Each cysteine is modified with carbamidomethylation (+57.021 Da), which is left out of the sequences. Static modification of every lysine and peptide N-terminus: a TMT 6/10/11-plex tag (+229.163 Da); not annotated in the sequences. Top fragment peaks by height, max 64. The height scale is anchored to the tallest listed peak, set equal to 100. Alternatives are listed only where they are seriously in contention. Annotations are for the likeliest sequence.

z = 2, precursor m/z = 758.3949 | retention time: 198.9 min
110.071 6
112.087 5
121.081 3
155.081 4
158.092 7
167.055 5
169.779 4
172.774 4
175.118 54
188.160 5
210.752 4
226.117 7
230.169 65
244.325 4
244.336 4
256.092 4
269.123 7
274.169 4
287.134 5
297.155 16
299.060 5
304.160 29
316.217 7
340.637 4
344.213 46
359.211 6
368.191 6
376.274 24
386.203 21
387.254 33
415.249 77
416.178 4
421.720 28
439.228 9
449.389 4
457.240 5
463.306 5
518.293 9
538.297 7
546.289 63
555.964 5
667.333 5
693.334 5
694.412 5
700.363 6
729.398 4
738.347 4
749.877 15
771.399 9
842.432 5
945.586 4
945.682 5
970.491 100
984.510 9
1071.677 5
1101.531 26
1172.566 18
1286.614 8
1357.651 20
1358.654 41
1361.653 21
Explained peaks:
m/z 175.118: y1 +R
m/z 304.160: y2 +E
m/z 970.491: y10
m/z 1101.531: y11 +M
m/z 1172.566: y12 +A
m/z 344.213: b1 +N
m/z 415.249: b2 +A
m/z 546.289: b3 +M
m/z 700.363: b5 +PG
m/z 771.399: b6 +A
m/z 842.432: b7 +A
m/z 984.510: b9 +AA
m/z 158.092: y1-NH3
m/z 287.134: y2-NH3
m/z 416.178: y3-NH3
m/z 316.217: a1
m/z 387.254: a2
m/z 518.293: a3
m/z 749.877: precursor-NH3^2
m/z 155.081: int. PG
m/z 226.117: int. PGA
m/z 297.155: int. PGAA
m/z 368.191: int. PGAAA
m/z 439.228: int. PGAAAA
m/z 112.087: imm R-NH3
m/z 230.169: cleaved tag
Ranked matches:
#1 NAMPGAAAAVEER, probability 99%
Modifications: only the fixed ones
Formula: C60[13C]4H107N18[15N]O21S
Calculated mass: 1514.7714 Da
Intensity explained: 68%
Protein match: cGMP-dependent protein kinase (CPKG1, Q695H0)
Location: 681-693
Taxon: Chlamydomonas reinhardtii
Neutral mass: 1514.775 Da

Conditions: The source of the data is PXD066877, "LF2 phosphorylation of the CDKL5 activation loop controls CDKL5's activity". The sample under study is from Chlamydomonas reinhardtii. Sample conditions: method: TMT 6-plex, Q Exactive Plus. Cleaved with trypsin. Peptides were fragmented with HCD.